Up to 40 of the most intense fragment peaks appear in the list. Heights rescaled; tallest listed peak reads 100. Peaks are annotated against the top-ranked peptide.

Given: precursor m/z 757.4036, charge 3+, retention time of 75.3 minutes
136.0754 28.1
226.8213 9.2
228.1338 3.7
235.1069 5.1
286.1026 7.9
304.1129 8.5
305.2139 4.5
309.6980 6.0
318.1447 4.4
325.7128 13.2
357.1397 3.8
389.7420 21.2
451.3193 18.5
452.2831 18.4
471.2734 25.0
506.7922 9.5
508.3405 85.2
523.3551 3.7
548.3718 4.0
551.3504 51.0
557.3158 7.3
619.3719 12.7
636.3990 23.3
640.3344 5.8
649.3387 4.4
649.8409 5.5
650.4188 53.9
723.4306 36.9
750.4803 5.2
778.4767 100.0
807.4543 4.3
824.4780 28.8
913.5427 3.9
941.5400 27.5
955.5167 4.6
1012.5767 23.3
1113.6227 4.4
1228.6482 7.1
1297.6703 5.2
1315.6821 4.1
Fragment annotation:
- imm(Y), 136.0754
- int(VQ), 228.1338
- int(YA), 235.1069
- int(TDS-18), 286.1026
- int(TDS), 304.1129
- cleaved tag, 305.2139
- y1, 451.3193
- b1, 452.2831
- y2, 508.3405
- a2, 523.3551
- b2, 551.3504
- y3-17, 619.3719
- y3, 636.3990
- b3, 650.4188
- y4, 723.4306
- a4, 750.4803
- b4, 778.4767
- y5-17, 807.4543
- y5, 824.4780
- a5, 913.5427
- b5, 941.5400
- y6, 955.5167
- b6, 1012.5767
- b7, 1113.6227
- b8, 1228.6482
- b9-18, 1297.6703
- b9, 1315.6821
Best match: (tmtpro)-FVVQYATDSMTSQGK(tmtpro) (0.99)
Modified residues: a TMTpro tag on the N-terminus and a TMTpro tag on K15 | Formula: C88[13C]14H162N20[15N]4O31S | Monoisotopic mass: 2269.1910 Da | Error: -0.9 ppm | Intensity explained: 83% | Bonds covered: 14 of 14 | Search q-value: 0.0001 | Measured neutral mass: 2269.189 Da | Residues whose order the peaks leave open: none

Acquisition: The peptides come from proteins digested with trypsin. These spectra were measured on Orbitrap Fusion Lumos.